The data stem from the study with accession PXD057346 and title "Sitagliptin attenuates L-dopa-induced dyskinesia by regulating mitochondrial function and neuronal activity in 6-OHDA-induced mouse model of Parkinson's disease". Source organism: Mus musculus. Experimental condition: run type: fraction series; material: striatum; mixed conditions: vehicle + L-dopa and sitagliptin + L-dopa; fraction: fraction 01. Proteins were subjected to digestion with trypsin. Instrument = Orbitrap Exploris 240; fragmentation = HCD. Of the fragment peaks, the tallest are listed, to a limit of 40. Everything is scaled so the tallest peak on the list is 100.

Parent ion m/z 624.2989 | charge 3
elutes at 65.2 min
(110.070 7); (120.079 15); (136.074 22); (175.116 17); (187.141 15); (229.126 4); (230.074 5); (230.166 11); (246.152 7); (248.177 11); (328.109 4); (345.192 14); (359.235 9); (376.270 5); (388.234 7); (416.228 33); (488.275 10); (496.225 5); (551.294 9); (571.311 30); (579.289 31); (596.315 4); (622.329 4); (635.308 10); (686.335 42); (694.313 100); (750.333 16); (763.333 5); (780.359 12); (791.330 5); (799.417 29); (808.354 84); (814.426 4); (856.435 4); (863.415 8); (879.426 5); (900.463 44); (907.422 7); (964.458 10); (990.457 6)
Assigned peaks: {"y1 +R": 175.116, "y2 +A": 246.152, "y3 +L": 359.235, "y4 +E": 488.275, "y5 +M[Oxidation]": 635.308, "y6 +D": 750.333, "y7 +L": 863.415, "y8 +T": 964.458, "b1 +[TMT6plex]-D": 345.192, "b2 +A": 416.228, "b3 +Y": 579.289, "b4 +D": 694.313, "b5 +N": 808.354, "b6 +V": 907.422, "y2-17": 229.126, "y5-64": 571.311, "y6-64": 686.335, "y7-64": 799.417, "y8-64": 900.463, "b5-17": 791.330, "b7-18": 990.457, "a2": 388.234, "a3": 551.294, "a5": 780.359, "a6": 879.426, "internal-DN": 230.074, "Y immonium": 136.074, "whole tag": 230.166}
Proposed peptide: [TMT6plex]-DAYDNVTLDM[Oxidation]ELAR (high)
PTMs: a TMT 6/10/11-plex tag on the N-terminus and oxidation on M10 | Elemental formula: C76[13C]4H128N19[15N]O29S | Matched intensity: 88% | Bonds covered: 13 of 13 | Observed mass: 1869.875 Da | Order not shown by the fragments: none